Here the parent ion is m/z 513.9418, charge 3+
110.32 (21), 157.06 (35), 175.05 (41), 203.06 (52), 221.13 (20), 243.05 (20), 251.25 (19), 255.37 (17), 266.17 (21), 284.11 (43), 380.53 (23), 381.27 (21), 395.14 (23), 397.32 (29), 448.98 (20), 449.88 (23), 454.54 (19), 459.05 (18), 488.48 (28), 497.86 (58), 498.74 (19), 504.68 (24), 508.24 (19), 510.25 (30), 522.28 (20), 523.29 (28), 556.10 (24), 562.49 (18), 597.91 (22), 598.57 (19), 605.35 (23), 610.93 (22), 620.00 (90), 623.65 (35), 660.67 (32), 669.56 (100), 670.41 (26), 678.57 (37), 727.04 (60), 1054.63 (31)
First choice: SDVDRNTELLLHK
Posterior probability: 99%
Formula: C65H110N20O23
Monoisotopic mass: 1538.8053 Da
Precursor error: -1.1 ppm
Backbone bonds with an ion: 9 of 12
Taxon: Methylorubrum extorquens
Peaks accounted for: 110.32 -> imm(H) | 175.05 -> a(2) | 203.06 -> b(2) | 266.17 -> y(2)-H2O | 284.11 -> y(2) | 395.14 -> b(7)^2 | 397.32 -> y(3) | 459.05 -> b(8)^2 | 508.24 -> p-H2O^3 | 510.25 -> y(4) | 556.10 -> b(5)-NH3 | 562.49 -> y(9)^2 | 605.35 -> y(5)-H2O | 610.93 -> y(10)-H2O^2 | 620.00 -> y(10)^2 | 623.65 -> y(5) | 669.56 -> y(11)^2 | 727.04 -> y(12)^2

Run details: Taxonomy: Methylorubrum extorquens PA1. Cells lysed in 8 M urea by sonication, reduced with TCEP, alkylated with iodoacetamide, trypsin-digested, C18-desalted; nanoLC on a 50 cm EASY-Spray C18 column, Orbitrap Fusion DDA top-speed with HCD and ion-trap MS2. Sample conditions: strain: PA1; material: bacterial cells. The enzyme used for digestion was trypsin. Fragment spectra were generated by HCD and measured on Orbitrap Fusion. Expect fragment mass errors of up to 0.5 m/z.